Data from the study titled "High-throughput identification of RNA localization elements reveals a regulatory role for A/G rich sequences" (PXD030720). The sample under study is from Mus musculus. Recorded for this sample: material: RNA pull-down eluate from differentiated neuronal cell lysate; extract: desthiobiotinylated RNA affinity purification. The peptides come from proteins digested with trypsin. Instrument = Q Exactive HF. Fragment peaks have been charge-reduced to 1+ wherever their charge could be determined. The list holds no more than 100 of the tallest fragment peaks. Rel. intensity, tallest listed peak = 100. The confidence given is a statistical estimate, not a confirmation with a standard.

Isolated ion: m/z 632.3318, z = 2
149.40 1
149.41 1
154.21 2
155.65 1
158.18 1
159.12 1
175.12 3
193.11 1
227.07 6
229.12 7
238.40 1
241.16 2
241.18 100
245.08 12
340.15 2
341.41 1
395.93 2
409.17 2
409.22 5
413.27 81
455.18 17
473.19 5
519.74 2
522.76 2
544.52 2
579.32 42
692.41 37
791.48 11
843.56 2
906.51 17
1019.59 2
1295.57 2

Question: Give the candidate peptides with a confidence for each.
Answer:
- EDLDVLGLSFR [high]

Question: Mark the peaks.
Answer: 175.12 -> y1, 227.07 -> b2-H2O, 229.12 -> int. DL, 245.08 -> b2, 340.15 -> b3-H2O, 409.22 -> y3, 455.18 -> b4-H2O, 473.19 -> b4, 579.32 -> y5, 692.41 -> y6, 791.48 -> y7, 906.51 -> y8, 1019.59 -> y9